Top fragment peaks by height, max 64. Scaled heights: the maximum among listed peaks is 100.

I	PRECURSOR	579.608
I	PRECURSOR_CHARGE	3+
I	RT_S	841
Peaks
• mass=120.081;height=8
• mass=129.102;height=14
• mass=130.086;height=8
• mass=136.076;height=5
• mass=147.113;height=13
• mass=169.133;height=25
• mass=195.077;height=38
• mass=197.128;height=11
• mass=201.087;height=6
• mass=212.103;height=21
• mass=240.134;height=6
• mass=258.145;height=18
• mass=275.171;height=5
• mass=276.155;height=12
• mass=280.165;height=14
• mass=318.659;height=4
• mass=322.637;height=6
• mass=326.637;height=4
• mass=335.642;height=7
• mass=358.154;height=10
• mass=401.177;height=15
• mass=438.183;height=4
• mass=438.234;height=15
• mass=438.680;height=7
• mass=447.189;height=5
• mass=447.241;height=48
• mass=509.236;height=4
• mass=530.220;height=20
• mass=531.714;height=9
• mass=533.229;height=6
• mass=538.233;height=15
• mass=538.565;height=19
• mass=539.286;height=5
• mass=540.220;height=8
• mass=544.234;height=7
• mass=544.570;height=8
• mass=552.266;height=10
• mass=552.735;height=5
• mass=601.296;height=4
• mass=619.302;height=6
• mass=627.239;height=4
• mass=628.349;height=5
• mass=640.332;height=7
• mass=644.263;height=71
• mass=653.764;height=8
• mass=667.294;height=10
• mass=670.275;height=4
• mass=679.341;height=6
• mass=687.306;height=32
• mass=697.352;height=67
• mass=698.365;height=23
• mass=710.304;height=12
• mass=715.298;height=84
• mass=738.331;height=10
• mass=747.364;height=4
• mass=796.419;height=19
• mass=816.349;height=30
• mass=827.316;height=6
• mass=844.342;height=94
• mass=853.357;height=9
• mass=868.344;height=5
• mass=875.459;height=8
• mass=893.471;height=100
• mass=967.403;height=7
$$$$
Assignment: REDENAEPVGTTYQK
Estimated probability: 0.99
Next best: n/a
Modifications: none
Formula: C72H113N21O29
Theoretical neutral mass: 1735.8013 Da
Intensity explained: 70%
Backbone bonds with an ion: 12 of 14
Protein match: Drebrin (DBN1, Q16643)
Position in protein: 151-165
Taxon: Homo sapiens
Measured neutral mass: 1735.802 Da
Order not shown by the fragments: R1-D3
Peaks accounted for: y1-18 (129.102) | y1-17 (130.086) | Imm-Y (136.076) | y1 (147.113) | internal-PV-28 (169.133) | internal-PV (197.128) | internal-AE (201.087) | y2-17 (258.145) | y2 (275.171) | b5^2 (322.637) | b6^2 (358.154) | b3 (401.177) | y3 (438.234) | y8^2 (447.241) | b4 (530.220) | y4 (539.286) | b5-17 (627.239) | y5 (640.332) | b5 (644.263) | y6-18 (679.341) | a6 (687.306) | y6 (697.352) | b6 (715.298) | y7 (796.419) | a7 (816.349) | b7-17 (827.316) | b7 (844.342) | y8-18 (875.459) | y8 (893.471)

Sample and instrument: The analysed material came from Homo sapiens. Recorded for this sample: run type: fraction series; strain: Hep3B; material: cells; health: hepatocellular carcinoma; method: Q Exactive, data-dependent LC-MS/MS; fraction: fraction 13. The spectra were recorded with HCD fragmentation.